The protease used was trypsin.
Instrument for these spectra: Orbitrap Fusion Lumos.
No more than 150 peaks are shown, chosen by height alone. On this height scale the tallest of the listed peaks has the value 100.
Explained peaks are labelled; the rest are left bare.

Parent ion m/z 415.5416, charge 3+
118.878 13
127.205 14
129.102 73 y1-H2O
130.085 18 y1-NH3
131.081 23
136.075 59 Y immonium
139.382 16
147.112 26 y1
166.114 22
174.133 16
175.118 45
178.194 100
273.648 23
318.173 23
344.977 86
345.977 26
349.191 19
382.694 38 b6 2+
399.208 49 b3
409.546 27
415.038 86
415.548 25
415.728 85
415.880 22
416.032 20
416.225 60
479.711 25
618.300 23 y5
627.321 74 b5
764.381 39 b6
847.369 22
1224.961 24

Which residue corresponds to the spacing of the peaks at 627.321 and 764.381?
Peak-to-peak difference 137.060; matches histidine (H), residue mass 137.059.

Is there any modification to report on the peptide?
No reportable modification.

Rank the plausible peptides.
  RQNLDHYNGK: firm, 99%

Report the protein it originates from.
Sickle tail protein homolog (KIAA1217, Q5T5P2), residues 976 to 985.

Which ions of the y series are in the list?
y1 and y5.

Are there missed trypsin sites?
1, C-terminal to R1.